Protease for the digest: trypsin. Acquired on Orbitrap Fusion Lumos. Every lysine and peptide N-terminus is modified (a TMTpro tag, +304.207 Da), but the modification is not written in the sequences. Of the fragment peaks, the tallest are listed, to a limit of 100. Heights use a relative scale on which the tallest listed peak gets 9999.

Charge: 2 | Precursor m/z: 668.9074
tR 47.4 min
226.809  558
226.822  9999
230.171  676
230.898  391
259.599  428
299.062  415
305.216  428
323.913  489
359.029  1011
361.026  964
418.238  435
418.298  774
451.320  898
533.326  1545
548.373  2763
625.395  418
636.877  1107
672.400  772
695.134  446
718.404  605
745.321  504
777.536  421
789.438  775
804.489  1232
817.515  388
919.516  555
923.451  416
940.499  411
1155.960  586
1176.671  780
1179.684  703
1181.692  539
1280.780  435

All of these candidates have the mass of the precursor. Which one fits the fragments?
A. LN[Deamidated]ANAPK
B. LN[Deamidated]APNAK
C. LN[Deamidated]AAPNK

Option: A; peptide: LN[Deamidated]ANAPK. Matched b and y ions: 8 for A, 5 for B and 5 for C.

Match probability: 99%
Annotation:
451.320 y1
548.373 y2
804.489 y5
919.516 y6
418.298 b1
533.326 b2
718.404 b4
789.438 b5
305.216 whole tag